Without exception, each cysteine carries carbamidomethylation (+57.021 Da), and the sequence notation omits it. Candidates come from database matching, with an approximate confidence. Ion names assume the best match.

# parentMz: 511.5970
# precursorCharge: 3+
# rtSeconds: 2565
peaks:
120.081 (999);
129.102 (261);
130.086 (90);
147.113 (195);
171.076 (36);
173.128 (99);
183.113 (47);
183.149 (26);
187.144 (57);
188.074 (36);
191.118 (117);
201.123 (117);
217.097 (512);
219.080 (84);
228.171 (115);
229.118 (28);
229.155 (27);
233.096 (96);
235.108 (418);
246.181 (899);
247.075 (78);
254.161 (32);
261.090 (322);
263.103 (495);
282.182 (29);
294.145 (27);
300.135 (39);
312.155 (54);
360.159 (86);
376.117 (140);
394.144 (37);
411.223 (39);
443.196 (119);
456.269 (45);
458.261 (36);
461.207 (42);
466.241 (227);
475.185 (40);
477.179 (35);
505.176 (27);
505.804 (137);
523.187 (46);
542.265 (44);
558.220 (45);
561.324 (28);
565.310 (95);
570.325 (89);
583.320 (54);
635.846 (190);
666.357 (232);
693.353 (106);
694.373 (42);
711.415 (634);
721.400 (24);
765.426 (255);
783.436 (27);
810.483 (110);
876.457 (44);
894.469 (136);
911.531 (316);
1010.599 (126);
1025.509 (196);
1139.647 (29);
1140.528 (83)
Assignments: 147.113 y1 +K, 246.181 y2 +V, 458.261 y4 +PD, 711.415 y6 +PR, 810.483 y7 +V, 911.531 y8 +T, 456.269 y8^2, 1010.599 y9 +V, 505.804 y9^2, 1139.647 y10 +Q[Deamidated], 570.325 y10^2, 635.846 y11^2 +M, 693.353 y12^2 +D, 263.103 b2 +FD, 394.144 b3 +M, 523.187 b4 +Q[Deamidated], 129.102 y1-H2O, 130.086 y1-NH3, 228.171 y2-H2O, 229.155 y2-NH3, 561.324 y10-H2O^2, 505.176 b4-H2O, 235.108 a2, 173.128 int(VT-CO), 183.113 int(VT-H2O), 201.123 int(VT), 219.080 int(DM-CO), 229.118 int(Q[Deamidated]V), 233.096 int(MQ[Deamidated]-CO), 247.075 int(DM), 254.161 int(PR), 261.090 int(MQ[Deamidated]), 312.155 int(PDV), 360.159 int(MQ[Deamidated]V), 376.117 int(DMQ[Deamidated]), 461.207 int(MQ[Deamidated]VT), 466.241 int(PRPD), 475.185 int(DMQ[Deamidated]V), 565.310 int(PRPDV), 120.081 immonium F
Top candidate: FDMQ[Deamidated]VTVPRPDVK
Probability: 0.99
Close rivals: none found
Modified residues: deamidation on Q4
Chemical formula: C68H109N17O21S
Calculated mass: 1531.7705 Da
Precursor mass error: -0.8 ppm
Matched intensity: 76%
Source protein: ATP-dependent zinc metalloprotease YME1L1 (YME1L1, Q96TA2)
Position in protein: 498-510
Residues whose order the peaks leave open: P8-R9, P10-D11

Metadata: Sampled organism(s): Homo sapiens. Protein digestion was performed with trypsin. Frag. method: HCD.